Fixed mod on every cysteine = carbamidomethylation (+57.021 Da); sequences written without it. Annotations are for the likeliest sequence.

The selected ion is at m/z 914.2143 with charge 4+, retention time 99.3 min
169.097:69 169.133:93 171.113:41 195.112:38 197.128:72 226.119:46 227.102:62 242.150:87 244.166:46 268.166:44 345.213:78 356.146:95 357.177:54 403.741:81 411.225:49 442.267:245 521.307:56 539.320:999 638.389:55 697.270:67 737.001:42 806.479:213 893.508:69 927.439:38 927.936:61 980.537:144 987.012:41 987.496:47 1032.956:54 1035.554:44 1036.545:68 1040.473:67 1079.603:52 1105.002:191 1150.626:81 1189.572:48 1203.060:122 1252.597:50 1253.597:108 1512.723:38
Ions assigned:
- 345.213: y3 +PTK
- 442.267: y4 +P
- 539.320: y5 +P
- 638.389: y6 +V
- 806.479: y8 +PA
- 403.741: y8^2
- 893.508: y9 +S
- 980.537: y10 +S
- 1079.603: y11 +V
- 242.150: b2 +LQ
- 357.177: b3 +D
- 1253.597: b10
- 1512.723: b12 +KM
- 927.439: b15^2 +PDE
- 1040.473: b17^2 +PE
- 1105.002: b18^2 +E
- 737.001: b18^3
- 1203.060: b20^2 +PV
- 1252.597: b21^2 +V
- 521.307: y5-18
- 169.097: internal PA
- 169.133: internal PV-28
- 171.113: internal VA
- 195.112: internal PP
- 197.128: internal PV
- 227.102: internal EP
- 268.166: internal PAV
- 356.146: internal EPE
- 697.270: internal PDEPEE
- 927.936: b15^2 M+1
Proposed sequence: LQDVFEM[+15.9949]RFAKMPDEPEEPVVAVSSPAVPPPTK [85%]; else LQDVFEMRFAKM[+15.9949]PDEPEEPVVAVSSPAVPPPTK [15%]
The site of the modification is ambiguous.
Modifications: oxidation on M7
Theoretical neutral mass: 3652.8157 Da
Error: +3.4 ppm
Intensity explained: 87%
Source protein: Bromodomain-containing protein 4 (BRD4, O60885)
Species: Homo sapiens

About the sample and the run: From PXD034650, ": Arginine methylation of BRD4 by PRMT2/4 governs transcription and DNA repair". The sample under study is from Homo sapiens. The study asks how PRMT2/4-mediated arginine methylation regulates BRD4 in transcription and DNA repair. Myc-BRD4 expressed in HEK293T cells was immunoprecipitated, gel-separated and digested to map arginine methylation sites by LC-MS/MS. Conditions of this sample: strain: HEK293T; material: Myc-BRD4 immunoprecipitate gel band; genotype: overexpression of Myc-BRD4. Proteolysis: trypsin. Setup: Orbitrap Fusion Lumos, HCD.